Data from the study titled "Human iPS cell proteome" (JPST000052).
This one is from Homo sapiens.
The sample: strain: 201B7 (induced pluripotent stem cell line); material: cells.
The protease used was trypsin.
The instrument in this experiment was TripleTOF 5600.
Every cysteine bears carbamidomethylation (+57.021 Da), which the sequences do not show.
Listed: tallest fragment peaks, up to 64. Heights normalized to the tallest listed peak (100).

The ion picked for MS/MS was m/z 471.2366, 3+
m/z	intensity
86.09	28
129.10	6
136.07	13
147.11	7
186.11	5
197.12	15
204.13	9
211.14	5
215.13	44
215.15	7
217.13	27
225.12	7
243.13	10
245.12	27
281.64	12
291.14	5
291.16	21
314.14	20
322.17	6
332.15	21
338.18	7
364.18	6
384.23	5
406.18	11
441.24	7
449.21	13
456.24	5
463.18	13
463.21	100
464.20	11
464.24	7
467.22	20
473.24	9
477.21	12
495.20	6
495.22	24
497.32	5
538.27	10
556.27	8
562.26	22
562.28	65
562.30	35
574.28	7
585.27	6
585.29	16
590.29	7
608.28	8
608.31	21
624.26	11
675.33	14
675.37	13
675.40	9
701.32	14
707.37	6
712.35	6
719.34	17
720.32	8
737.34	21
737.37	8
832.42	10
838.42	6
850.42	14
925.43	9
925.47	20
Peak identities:
y5: 463.21
y6 +V: 562.28
y6++: 281.64
y7 +L: 675.37
y7++: 338.18
y8 +Y: 838.42
y9 +S: 925.47
y11++ +PF: 585.29
b5: 574.28
b6 +Y: 737.34
b7 +L: 850.42
y1-H2O: 129.10
b5-H2O: 556.27
b6-H2O: 719.34
b7-H2O: 832.42
int PFSY: 495.22
int PFSYLV: 707.37
Leading candidate: EIPFSYLVGDSGK
Certainty: 99%
Lower-ranked matches: nothing close
Formula: C65H98N14O21; Calculated monoisotopic mass: 1410.7031 Da; Mass error: -10.7 ppm; Matched intensity: 37%; Cleavages seen: 6 of 12; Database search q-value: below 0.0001; Order not fixed by the main ion series: E1-I2, P3-F4, G9-K13